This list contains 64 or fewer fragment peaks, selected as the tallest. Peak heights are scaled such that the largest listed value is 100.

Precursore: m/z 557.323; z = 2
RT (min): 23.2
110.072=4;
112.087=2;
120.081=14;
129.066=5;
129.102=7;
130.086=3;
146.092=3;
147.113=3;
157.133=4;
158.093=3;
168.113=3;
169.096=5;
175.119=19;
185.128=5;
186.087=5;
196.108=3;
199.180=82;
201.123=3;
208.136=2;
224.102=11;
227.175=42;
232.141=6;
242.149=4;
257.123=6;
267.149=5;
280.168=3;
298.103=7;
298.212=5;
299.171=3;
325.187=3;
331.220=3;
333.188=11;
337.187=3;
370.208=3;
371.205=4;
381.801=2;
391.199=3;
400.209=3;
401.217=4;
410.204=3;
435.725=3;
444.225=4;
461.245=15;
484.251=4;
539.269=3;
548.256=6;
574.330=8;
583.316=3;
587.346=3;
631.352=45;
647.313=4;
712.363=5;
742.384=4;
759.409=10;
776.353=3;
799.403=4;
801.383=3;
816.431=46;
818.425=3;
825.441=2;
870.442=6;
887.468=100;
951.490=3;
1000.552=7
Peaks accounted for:
887.468 y9
199.180 a2
816.431 y8
631.352 y6
227.175 b2
175.119 y1
461.245 y4
333.188 y3
759.409 y7
574.330 y5
1000.552 y10
870.442 y9-NH3
232.141 y2
257.123 int(AGQ)
185.128 int(LA)
298.212 b3
186.087 int(GQ)
129.066 int(AG)
742.384 y7-NH3
157.133 int(LA-CO)
799.403 y8-NH3
242.149 int(LQ)
371.205 y7-H2O(2+)
158.093 y1-NH3
370.208 int(LAGQ)
400.209 y8-NH3(2+)
299.171 int(QGL)
435.725 y9-NH3(2+)
112.087 imm. R-NH3
Peptide call: LLAGQGLQTGR
Match probability: 0.99
Close rivals: none in contention
Share of listed intensity explained: 77% | Cleavages seen: 10 of 10 | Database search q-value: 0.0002

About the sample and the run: The peptides come from proteins digested with trypsin. Setup: Q Exactive, HCD.